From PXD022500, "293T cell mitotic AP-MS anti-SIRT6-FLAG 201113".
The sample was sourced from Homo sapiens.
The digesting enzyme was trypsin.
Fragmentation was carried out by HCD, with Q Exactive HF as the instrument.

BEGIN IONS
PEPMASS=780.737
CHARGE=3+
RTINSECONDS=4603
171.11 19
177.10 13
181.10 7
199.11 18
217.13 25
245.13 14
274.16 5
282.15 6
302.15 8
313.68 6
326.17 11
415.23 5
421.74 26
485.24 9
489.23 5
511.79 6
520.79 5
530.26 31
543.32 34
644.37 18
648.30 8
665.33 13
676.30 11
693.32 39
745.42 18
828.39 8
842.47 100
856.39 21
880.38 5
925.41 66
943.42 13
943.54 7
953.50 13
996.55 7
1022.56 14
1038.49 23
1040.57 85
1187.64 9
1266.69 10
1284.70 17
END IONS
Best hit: (cam)-FPLDYYSIPFPTPTTPLTGR - 70%
Precursor neutral mass: 2339.189 Da
Ions assigned: y5 at 543.32, y6 at 644.37, y7 at 745.42, y8 at 842.47, y8^2+ at 421.74, y10 at 1040.57, y10^2+ at 520.79, y11 at 1187.64, y12 at 1284.70, b2 at 302.15, b3 at 415.23, b4 at 530.26, b5 at 693.32, b6 at 856.39, b7 at 943.42, y6-H2O^2+ at 313.68, y10-H2O at 1022.56, y10-H2O^2+ at 511.79, y12-H2O at 1266.69, b7-H2O at 925.41, b8-H2O at 1038.49, a1 at 177.10, a2 at 274.16, a5 at 665.33, a6 at 828.39, PT-CO internal at 171.11, PT-H2O internal at 181.10, PT internal at 199.11, PF-CO internal at 217.13, PF internal at 245.13, PLD internal at 326.17, PLDY internal at 489.23